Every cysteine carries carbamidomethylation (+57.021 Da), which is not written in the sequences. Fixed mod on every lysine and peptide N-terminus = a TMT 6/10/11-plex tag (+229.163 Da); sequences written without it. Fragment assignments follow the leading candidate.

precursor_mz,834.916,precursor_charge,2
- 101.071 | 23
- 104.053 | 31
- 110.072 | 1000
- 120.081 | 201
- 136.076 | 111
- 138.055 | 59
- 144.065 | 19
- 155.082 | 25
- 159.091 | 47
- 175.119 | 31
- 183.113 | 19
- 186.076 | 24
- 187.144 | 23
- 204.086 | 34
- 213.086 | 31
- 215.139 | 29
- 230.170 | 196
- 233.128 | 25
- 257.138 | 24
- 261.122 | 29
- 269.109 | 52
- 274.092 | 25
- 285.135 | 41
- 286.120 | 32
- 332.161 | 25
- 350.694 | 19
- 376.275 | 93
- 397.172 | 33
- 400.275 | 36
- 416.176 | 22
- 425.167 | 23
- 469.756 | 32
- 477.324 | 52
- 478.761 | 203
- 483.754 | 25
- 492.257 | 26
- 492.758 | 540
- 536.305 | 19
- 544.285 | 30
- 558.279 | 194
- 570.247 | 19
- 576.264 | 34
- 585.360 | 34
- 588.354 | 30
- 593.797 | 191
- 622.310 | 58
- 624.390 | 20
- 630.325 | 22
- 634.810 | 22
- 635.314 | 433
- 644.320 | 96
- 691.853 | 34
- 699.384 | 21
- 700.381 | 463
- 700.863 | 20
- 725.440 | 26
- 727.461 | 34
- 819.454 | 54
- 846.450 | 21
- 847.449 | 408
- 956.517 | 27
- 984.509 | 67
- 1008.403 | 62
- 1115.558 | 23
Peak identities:
y2 269.109
b2 400.275
b4 585.360
b5 700.381
b6 847.449
b7 984.509
b7 2+ 492.758
b8 1115.558
b8 2+ 558.279
b9 2+ 593.797
b10 2+ 644.320
b11 2+ 700.863
b7-H2O 2+ 483.754
b10-H2O 2+ 635.314
b11-H2O 2+ 691.853
a6 819.454
a7 956.517
internal TL-CO 187.144
internal TL 215.139
internal FH-CO 257.138
internal FH 285.135
internal FHM 416.176
imm(Q) 101.071
imm(M) 104.053
imm(H) 110.072
imm(F) 120.081
imm(Y) 136.076
cleaved tag 230.170
Top candidate: GLGQDFHMATLYS, probability 0.99
Mods: only the fixed ones
Molecular formula: C72[13C]4H114N17[15N]O22S
Calculated monoisotopic mass: 1667.8180 Da
Precursor neutral mass: 1667.817 Da
Order not shown by the fragments: G1-L2, G3-Q4, Y12-S13

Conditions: Derived from Canis lupus familiaris. Experimental condition: material: cerebrospinal fluid. Digest: trypsin. Spectra from Q Exactive Plus.